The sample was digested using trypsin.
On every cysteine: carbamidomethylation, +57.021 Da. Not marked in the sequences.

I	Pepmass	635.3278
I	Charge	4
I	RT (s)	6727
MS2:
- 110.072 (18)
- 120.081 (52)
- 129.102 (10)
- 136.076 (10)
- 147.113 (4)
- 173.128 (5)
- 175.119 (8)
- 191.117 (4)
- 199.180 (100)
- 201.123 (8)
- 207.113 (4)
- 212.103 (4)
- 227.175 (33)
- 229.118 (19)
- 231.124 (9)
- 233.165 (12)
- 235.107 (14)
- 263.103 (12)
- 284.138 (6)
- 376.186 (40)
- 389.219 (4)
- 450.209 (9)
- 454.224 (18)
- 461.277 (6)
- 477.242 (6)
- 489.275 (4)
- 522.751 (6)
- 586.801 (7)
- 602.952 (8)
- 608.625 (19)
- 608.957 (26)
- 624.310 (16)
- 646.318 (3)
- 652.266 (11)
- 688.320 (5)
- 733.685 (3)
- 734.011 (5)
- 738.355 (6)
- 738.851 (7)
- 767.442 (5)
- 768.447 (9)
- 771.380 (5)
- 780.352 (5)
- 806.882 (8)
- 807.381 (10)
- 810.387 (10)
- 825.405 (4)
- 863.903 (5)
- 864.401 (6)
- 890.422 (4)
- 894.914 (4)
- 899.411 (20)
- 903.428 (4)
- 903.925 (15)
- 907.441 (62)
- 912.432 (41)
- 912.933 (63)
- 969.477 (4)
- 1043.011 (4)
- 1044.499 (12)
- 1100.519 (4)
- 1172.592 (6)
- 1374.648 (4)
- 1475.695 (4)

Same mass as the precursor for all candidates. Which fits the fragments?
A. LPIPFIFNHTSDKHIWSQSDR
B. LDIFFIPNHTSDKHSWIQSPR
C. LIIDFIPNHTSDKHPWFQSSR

Answer: C

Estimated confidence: 0.99
Assigned peaks: 110.07 is imm H | 120.08 is imm F | 175.12 is y1 | 199.18 is a2 | 201.12 is int. ID-CO | 212.10 is int. PN | 227.18 is b2 | 229.12 is int. ID | 235.11 is int. DF-CO | 263.10 is int. DF | 284.14 is int. PW | 376.19 is int. IDF | 450.21 is int. PNHT | 454.22 is y7²⁺ | 477.24 is y4 | 522.75 is y8²⁺ | 586.80 is y9²⁺ | 608.63 is y15³⁺ | 608.96 is y15³⁺ iso1 | 624.31 is y5 | 646.32 is y16³⁺ | 652.27 is int. PNHTSD | 733.69 is y18³⁺ | 738.36 is y12²⁺ | 738.85 is y12²⁺ iso1 | 771.38 is y19³⁺ | 806.88 is y13²⁺ | 807.38 is y13²⁺ iso1 | 810.39 is y6 | 863.90 is y14²⁺ | 864.40 is y14²⁺ iso1 | 890.42 is y7-NH3 | 903.43 is y15-H2O²⁺ | 903.93 is y15-NH3²⁺ | 907.44 is y7 | 912.43 is y15²⁺ | 912.93 is y15²⁺ iso1 | 1044.50 is y8 | 1172.59 is y9 | 1374.65 is y11 | 1475.70 is y12